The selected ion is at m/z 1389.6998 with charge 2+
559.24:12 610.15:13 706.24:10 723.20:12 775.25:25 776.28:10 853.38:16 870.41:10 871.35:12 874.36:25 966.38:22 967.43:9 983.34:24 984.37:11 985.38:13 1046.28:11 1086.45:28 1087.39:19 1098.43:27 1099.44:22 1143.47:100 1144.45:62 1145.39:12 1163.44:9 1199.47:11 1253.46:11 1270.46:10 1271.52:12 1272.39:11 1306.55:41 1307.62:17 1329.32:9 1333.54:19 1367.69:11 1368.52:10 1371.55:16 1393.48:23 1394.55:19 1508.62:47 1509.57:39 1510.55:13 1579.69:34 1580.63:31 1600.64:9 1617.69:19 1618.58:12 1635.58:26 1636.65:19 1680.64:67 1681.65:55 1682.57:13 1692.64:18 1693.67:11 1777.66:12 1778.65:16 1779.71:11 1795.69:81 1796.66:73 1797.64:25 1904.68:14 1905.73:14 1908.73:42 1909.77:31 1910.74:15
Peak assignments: 559.24 -> y4, 775.25 -> y6, 874.36 -> y7, 1086.45 -> y9, 1143.47 -> y10, 1306.55 -> y11, 1393.48 -> y12, 1508.62 -> y13, 1579.69 -> y14, 1680.64 -> y15, 1795.69 -> y16, 1908.73 -> y17, 1163.44 -> y21^2, 723.20 -> b7, 870.41 -> b8, 983.34 -> b9, 1098.43 -> b10, 1199.47 -> b11, 1270.46 -> b12, 1635.58 -> b15, 1692.64 -> b16, 1904.68 -> b18, 1777.66 -> y16-18, 1778.65 -> y16-17, 706.24 -> b7-17, 853.38 -> b8-17, 966.38 -> b9-17, 1253.46 -> b12-17, 1617.69 -> b15-18, 776.28 -> y6+i, 967.43 -> b9-17+i, 984.37 -> b9+i, 1087.39 -> y9+i, 1099.44 -> b10+i, 1144.45 -> y10+i, 1307.62 -> y11+i, 1394.55 -> y12+i, 1509.57 -> y13+i, 1580.63 -> y14+i, 1636.65 -> b15+i, 1681.65 -> y15+i, 1693.67 -> b16+i, 1779.71 -> y16-17+i, 1796.66 -> y16+i, 1905.73 -> b18+i, 1909.77 -> y17+i
Candidate peptides:
- LPELGVNFIDTADSYGPDVSEWLIK 99%
Modified residues: none; Formula: C128H192N28O41; Monoisotopic mass: 2777.3800 Da; Explained intensity: 84%; Backbone bonds with an ion: 14 of 24; Measured neutral mass: 2777.385 Da; Residues the ladder does not order: L1-L4, G5-N7, P17-D18, S20-E21, W22-K25

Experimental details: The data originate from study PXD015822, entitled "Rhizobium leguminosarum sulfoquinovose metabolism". This one is from Rhizobium cf. leguminosarum. Sample conditions: material: whole cell lysate; treatment: sulfoquinovose. For digestion, trypsin was used. The measurements used LTQ Orbitrap Elite as the mass spectrometer and CID for fragmentation. Low-resolution MS/MS; allow 0.5 m/z on fragment masses.